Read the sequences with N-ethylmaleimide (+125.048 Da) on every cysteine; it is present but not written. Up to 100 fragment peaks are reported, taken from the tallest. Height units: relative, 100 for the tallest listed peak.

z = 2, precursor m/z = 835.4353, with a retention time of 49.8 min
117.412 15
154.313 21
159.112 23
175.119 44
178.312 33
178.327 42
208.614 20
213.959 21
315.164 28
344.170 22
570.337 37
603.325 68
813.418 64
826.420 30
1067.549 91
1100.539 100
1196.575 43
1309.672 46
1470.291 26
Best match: SVQVRPSTPDEIWR 90%
Modified residues: none
Chemical formula: C73H116N22O23
Calculated mass: 1668.8584 Da
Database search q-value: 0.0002
Residues the ladder does not order: S1-Q3, V4-R5, P6-D10, E11-I12
Fragment annotation:
mz,ion
159.112,a2
175.119,y1
315.164,b3
344.170,y2-NH3
570.337,b5
603.325,y4
1067.549,b10
1100.539,y9
1309.672,b12

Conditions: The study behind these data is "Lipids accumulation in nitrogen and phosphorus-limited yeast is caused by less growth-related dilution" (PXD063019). The study's record names Yarrowia lipolytica and Rhodotorula toruloides. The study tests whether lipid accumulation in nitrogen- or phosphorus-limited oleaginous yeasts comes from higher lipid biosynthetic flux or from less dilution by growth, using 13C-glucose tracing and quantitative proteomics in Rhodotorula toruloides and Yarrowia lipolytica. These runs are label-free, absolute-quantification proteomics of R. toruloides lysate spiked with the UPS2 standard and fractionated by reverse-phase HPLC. Recorded for this sample: strain: IFO0880; material: cells; method: label-free data-dependent acquisition, Orbitrap Fusion Lumos. Protease used: trypsin. Fragmentation | HCD.